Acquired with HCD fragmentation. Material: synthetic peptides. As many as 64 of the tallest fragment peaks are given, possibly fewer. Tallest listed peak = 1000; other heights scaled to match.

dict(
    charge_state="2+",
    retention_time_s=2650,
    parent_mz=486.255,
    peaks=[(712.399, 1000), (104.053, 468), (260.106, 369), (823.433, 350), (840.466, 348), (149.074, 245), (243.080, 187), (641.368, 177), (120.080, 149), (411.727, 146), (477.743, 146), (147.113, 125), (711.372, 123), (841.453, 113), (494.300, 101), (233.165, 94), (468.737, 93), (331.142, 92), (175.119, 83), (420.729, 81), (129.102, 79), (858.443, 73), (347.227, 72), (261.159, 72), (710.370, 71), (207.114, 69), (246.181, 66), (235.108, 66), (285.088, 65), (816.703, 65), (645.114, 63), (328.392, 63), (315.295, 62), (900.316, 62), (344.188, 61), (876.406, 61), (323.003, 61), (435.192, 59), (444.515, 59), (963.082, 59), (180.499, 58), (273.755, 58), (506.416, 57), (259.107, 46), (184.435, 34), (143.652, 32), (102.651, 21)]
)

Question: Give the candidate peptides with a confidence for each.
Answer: {"MQAFFTVK": "firm, 99%"}

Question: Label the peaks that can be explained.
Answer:
  104.053 imm(M)
  120.080 imm(F)
  129.102 y1-H2O
  147.113 y1
  243.080 b2-NH3
  246.181 y2
  260.106 b2
  331.142 b3
  347.227 y3
  411.727 y7-H2O++
  420.729 y7++
  477.743 precursor-NH3++
  494.300 y4
  641.368 y5
  712.399 y6
  823.433 y7-NH3
  840.466 y7

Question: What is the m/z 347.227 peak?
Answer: m/z 347.227: y3, the last 3 residues (TVK), charge 1+.